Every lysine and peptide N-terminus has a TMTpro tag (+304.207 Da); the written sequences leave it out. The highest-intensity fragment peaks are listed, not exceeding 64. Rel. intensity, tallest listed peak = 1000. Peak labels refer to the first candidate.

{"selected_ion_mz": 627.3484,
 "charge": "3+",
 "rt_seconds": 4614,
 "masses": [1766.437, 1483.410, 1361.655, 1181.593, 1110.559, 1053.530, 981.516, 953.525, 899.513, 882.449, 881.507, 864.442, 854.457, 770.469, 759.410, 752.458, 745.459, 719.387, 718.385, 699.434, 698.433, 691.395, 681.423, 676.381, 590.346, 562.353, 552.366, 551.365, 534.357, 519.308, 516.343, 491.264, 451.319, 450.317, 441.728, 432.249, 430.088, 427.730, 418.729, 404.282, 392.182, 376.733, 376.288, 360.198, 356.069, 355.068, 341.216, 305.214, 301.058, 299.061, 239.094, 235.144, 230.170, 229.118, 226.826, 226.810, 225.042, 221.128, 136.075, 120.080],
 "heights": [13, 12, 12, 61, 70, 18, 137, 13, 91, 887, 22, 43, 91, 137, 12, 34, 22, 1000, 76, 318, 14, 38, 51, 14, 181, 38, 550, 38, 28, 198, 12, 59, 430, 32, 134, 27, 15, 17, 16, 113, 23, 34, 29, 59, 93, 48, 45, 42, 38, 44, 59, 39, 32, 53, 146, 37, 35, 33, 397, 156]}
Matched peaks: imm. F (120.080) | imm. Y (136.075) | internal VE (229.118) | tag ion (305.214) | y3-18^2+ (341.216) | a1 (376.288) | y4-18^2+ (376.733) | internal EYV (392.182) | b1 (404.282) | y1 (451.319) | b2 (519.308) | y2-18 (534.357) | y2 (552.366) | a3 (562.353) | b3 (590.346) | y3-18 (681.423) | a4 (691.395) | y3 (699.434) | b4 (719.387) | y4-18 (752.458) | y4 (770.469) | a5 (854.457) | b5-18 (864.442) | y5-18 (881.507) | b5 (882.449) | y5 (899.513) | a6 (953.525) | b6 (981.516) | b7 (1110.559) | b8 (1181.593)
What it could be:
1. VN[+0.9840]AEYVEAFTK, almost certain
Mods: deamidation on N2; Formula: C74[13C]14H136N14[15N]4O26; Calculated mass: 1879.0224 Da; Matched intensity: 82%; Neutral mass: 1879.023 Da

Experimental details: The peptides come from proteins digested with trypsin. Note that the instrument was Orbitrap Fusion Lumos.